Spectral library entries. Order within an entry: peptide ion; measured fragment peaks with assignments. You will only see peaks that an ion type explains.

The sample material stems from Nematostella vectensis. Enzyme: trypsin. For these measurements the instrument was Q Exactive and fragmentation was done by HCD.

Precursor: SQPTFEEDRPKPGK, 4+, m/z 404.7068
- 120.081 / 732 = F immonium
- 129.102 / 597 = y1-H2O
- 130.086 / 118 = y1-NH3
- 147.113 / 179 = y1
- 171.113 / 526 = int PT-CO
- 181.096 / 163 = int PT-H2O
- 199.072 / 168 = b2-NH3
- 199.108 / 219 = int PT
- 204.135 / 155 = y2
- 216.098 / 785 = b2
- 221.128 / 367 = int TF-CO
- 226.154 / 96 = int PK
- 249.124 / 192 = int TF
- 277.117 / 89 = int FE
- 283.175 / 150 = y3-H2O
- 301.187 / 622 = y3
- 341.721 / 168 = y6^2
- 390.229 / 76 = y7-H2O^2
- 399.236 / 234 = y7^2
- 463.755 / 202 = y8^2
- 467.577 / 436 = y12^3
- 519.271 / 252 = y9-H2O^2
- 528.277 / 365 = y9^2
- 592.808 / 270 = y10-H2O^2
- 601.812 / 742 = y10^2
- 643.331 / 464 = y11-H2O^2
- 652.335 / 999 = y11^2
- 682.436 / 81 = y6
- 1055.545 / 135 = y9
P(correct): 99%